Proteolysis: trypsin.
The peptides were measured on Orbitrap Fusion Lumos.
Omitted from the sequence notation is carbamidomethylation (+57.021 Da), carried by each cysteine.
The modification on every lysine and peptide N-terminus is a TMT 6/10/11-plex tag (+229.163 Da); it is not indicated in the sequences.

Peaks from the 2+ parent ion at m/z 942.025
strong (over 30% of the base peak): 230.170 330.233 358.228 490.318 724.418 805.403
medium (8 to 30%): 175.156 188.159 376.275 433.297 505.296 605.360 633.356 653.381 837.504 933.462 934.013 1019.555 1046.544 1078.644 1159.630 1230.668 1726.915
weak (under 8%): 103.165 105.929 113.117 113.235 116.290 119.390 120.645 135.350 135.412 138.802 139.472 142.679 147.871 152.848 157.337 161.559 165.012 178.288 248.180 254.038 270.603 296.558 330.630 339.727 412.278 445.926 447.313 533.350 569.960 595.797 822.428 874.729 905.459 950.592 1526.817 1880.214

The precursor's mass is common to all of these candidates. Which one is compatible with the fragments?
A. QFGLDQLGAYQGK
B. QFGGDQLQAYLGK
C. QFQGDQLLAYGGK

Option C. b and y ions matched: 6 for A, 4 for B and 16 for C.

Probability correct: 99%
Assigned peaks: 230.17 [whole tag]; 330.23 [a1]; 358.23 [b1]; 376.28 [y1]; 433.30 [y2]; 490.32 [y3]; 505.30 [b2]; 605.36 [a3]; 633.36 [b3]; 653.38 [y4]; 724.42 [y5]; 805.40 [b5]; 837.50 [y6]; 933.46 [b6]; 950.59 [y7]; 1046.54 [b7]; 1078.64 [y8]; 1159.63 [b8]; 1230.67 [b9]